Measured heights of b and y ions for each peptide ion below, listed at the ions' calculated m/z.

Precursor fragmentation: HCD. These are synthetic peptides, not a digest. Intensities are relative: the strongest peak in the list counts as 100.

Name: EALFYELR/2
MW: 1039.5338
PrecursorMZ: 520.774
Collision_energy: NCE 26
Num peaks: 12
175.12 5 y(1)
201.09 27 b(2)
288.20 17 y(2)
314.17 12 b(3)
364.19 13 y(5)++
417.25 29 y(3)
420.73 6 y(6)++
461.24 2 b(4)
580.31 100 y(4)
727.38 77 y(5)
840.46 28 y(6)
911.50 2 y(7)

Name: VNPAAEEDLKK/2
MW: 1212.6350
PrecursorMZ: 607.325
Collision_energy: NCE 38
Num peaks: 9
147.11 89 y(1)
214.12 62 b(2)
275.21 29 y(2)
388.29 30 y(3)
500.77 100 y(9)++
761.40 26 y(6)
832.44 97 y(7)
903.48 72 y(8)
1000.53 95 y(9)

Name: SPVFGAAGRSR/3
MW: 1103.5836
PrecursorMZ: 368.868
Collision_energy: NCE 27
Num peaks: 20
175.12 1 y(1)
185.09 9 b(2)
238.14 1 y(4)++
262.15 1 y(2)
273.66 1 y(5)++
284.16 3 b(3)
309.18 2 y(6)++
337.69 22 y(7)++
411.22 100 y(8)++
418.25 1 y(3)
431.23 1 b(4)
460.76 62 y(9)++
465.74 2 b(10)++
475.27 1 y(4)
488.25 1 b(5)
509.28 8 y(10)++
546.31 1 y(5)
617.35 1 y(6)
674.37 3 y(7)
821.44 1 y(8)

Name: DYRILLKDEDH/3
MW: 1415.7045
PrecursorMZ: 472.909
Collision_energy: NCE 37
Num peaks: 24
156.08 100 y(1)
218.10 5 b(3)++
271.10 40 y(2)
274.64 2 b(4)++
279.10 3 b(2)
322.14 8 y(5)++
331.19 1 b(5)++
378.68 3 y(6)++
400.15 16 y(3)
435.20 61 b(3)
451.78 3 b(7)++
491.76 1 y(8)++
509.29 4 b(8)++
515.17 57 y(4)
548.28 52 b(4)
569.81 2 y(9)++
573.81 3 b(9)++
631.32 1 b(10)++
643.27 24 y(5)
651.35 1 y(10)++
661.37 48 b(5)
756.35 6 y(6)
774.45 15 b(6)
902.55 2 b(7)

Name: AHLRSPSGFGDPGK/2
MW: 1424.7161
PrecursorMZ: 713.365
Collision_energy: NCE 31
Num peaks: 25
147.11 8 y(1)
204.13 11 y(2)
209.10 7 b(2)
301.19 100 y(3)
322.19 2 b(3)
416.21 2 y(4)
473.24 1 y(5)
478.29 4 b(4)
505.76 1 b(10)++
563.28 7 b(11)++
565.32 1 b(5)
611.80 1 b(12)++
640.31 3 b(13)++
677.33 1 y(7)
677.85 1 y(13)++
749.41 1 b(7)
806.43 2 b(8)
861.41 1 y(9)
948.44 1 y(10)
953.50 4 b(9)
1010.52 4 b(10)
1104.54 2 y(11)
1125.54 94 b(11)
1217.63 2 y(12)
1279.62 2 b(13)

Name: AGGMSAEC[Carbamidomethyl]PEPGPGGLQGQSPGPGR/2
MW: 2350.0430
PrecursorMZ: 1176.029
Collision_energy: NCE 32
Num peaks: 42
129.07 1 b(2)
175.12 4 y(1)
186.09 3 b(3)
232.14 1 y(2)
317.13 3 b(4)
329.19 8 y(3)
386.21 6 y(4)
404.16 6 b(5)
475.20 7 b(6)
483.27 55 y(5)
570.30 25 y(6)
604.24 10 b(7)
604.31 2 y(13)++
632.82 1 y(14)++
681.35 42 y(15)++
698.36 5 y(7)
745.87 1 y(16)++
755.38 24 y(8)
764.27 13 b(8)
794.40 9 y(17)++
861.32 1 b(9)
874.41 7 y(18)++
883.44 13 y(9)
938.93 1 y(19)++
990.37 10 b(10)
996.52 4 y(10)
1053.54 6 y(11)
1110.57 3 y(12)
1144.44 2 b(12)
1207.62 18 y(13)
1264.64 8 y(14)
1355.54 1 b(15)
1361.69 100 y(15)
1468.62 1 b(16)
1490.73 5 y(16)
1587.79 45 y(17)
1596.68 1 b(17)
1653.70 1 b(18)
1747.82 9 y(18)
1781.76 1 b(19)
1876.86 3 y(19)
1947.90 1 y(20)

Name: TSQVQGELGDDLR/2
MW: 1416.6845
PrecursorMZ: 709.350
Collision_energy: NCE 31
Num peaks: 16
175.12 9 y(1)
189.09 6 b(2)
288.20 55 y(2)
317.15 31 b(3)
403.23 11 y(3)
416.21 16 b(4)
518.26 4 y(4)
544.27 3 b(5)
575.28 25 y(5)
615.31 2 y(11)++
688.36 30 y(6)
817.41 11 y(7)
874.43 100 y(8)
1002.49 80 y(9)
1101.55 52 y(10)
1229.61 4 y(11)

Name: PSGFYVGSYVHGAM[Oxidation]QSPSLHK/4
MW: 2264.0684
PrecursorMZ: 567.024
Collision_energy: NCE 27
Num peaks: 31
147.11 10 y(1)
185.09 13 b(2)
242.11 6 b(3)
284.17 8 y(2)
291.17 12 y(5)++
334.69 5 y(6)++
389.18 20 b(4)
403.53 5 y(11)+++
484.29 5 y(4)
519.92 5 y(14)+++
536.27 7 y(10)++
538.93 13 y(15)+++
552.25 75 b(5)
571.95 5 y(16)+++
581.34 100 y(5)
604.80 19 y(11)++
626.29 4 b(12)++
626.31 4 y(17)+++
651.31 10 b(6)
654.33 11 y(12)++
661.81 7 b(13)++
668.37 14 y(6)
708.34 7 b(7)
735.33 30 b(14)++
779.38 17 y(14)++
795.37 4 b(8)
799.36 23 b(15)++
807.89 98 y(15)++
857.42 17 y(16)++
938.95 7 y(17)++
1071.53 3 y(10)

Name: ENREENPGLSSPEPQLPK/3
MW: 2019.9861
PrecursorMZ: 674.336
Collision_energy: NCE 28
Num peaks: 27
147.11 12 y(1)
244.17 26 y(2)
357.25 6 y(3)
386.66 2 b(6)++
404.73 33 y(7)++
435.19 4 b(7)++
448.25 10 y(8)++
463.70 50 b(8)++
520.24 27 b(9)++
563.76 15 b(10)++
582.36 45 y(5)
625.34 8 y(12)++
658.28 8 b(5)
711.40 5 y(6)
772.32 57 b(6)
808.46 100 y(7)
889.42 6 b(16)++
895.49 23 y(8)
926.40 55 b(8)
946.48 6 y(17)++
982.52 52 y(9)
1039.48 17 b(9)
1095.60 6 y(10)
1126.51 6 b(10)
1152.63 5 y(11)
1213.54 11 b(11)
1439.64 3 b(13)

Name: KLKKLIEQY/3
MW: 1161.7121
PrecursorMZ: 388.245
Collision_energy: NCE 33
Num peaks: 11
182.08 100 y(1)
242.19 24 b(2)
249.69 1 b(4)++
306.23 6 b(5)++
362.78 20 b(6)++
370.28 26 b(3)
427.30 25 b(7)++
491.33 5 b(8)++
498.38 9 b(4)
611.46 16 b(5)
724.54 12 b(6)